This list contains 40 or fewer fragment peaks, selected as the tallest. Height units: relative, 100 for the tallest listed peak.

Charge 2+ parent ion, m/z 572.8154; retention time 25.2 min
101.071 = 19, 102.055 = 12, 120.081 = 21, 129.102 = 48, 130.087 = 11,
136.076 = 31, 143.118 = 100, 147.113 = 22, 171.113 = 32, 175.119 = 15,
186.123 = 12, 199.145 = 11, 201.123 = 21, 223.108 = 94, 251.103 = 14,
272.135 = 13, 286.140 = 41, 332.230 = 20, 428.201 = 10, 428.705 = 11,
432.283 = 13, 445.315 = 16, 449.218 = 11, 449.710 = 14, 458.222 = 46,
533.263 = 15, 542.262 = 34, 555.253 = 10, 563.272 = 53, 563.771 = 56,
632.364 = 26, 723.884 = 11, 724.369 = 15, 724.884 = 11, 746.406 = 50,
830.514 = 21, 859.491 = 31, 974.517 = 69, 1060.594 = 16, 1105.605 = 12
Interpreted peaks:
imm. E	102.055
y1-H2O	129.102
y1-NH3	130.087
a2	143.118
y1	147.113
b2	171.113
y2-NH3	201.123
b3	286.140
y4	432.283
y6	632.364
y7	746.406
y8	859.491
y9	974.517
Interpretation: GIDLNAETLAK
Certainty: secure
Not ruled out: n/a
Modifications: none
Molecular formula: C49H85N13O18
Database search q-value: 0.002
Source protein: Beta-ribofuranosylaminobenzene 5'-phosphate synthase (mptG, Q6M0J1)
Species: Methanococcus maripaludis
Neutral mass: 1143.616 Da
Cleavage: one end was not made by the enzyme

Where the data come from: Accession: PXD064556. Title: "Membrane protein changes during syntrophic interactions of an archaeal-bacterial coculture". The study's record names Nitratidesulfovibrio vulgaris str. Hildenborough and Methanococcus maripaludis S2. Recorded for this sample: treatment: monoculture; material: whole cells; medium: CCMA medium, anaerobic, 37 °C; time: stationary phase. The digest was prepared with trypsin. Instrument: Orbitrap Exploris 480 (fragmentation by HCD).